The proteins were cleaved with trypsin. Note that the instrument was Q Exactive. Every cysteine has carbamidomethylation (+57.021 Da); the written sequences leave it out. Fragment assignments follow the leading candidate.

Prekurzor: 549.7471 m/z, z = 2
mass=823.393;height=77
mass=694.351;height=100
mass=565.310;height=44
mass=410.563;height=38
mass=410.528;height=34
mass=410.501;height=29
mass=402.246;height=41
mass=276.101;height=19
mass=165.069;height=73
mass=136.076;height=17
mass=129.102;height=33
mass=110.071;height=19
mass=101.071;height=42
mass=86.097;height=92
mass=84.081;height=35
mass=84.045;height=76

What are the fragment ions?
84.05 imm(E-H2O)
86.10 imm(L/I)
101.07 imm(Q)
136.08 imm(Y)
276.10 b2
402.25 y3
565.31 y4
694.35 y5
823.39 y6

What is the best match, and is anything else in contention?
1. M(ox)QEEYNRI - very strong

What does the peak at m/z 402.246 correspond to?
That peak, m/z 402.246, is y3: the last 3 residues (NRI), charge 1+.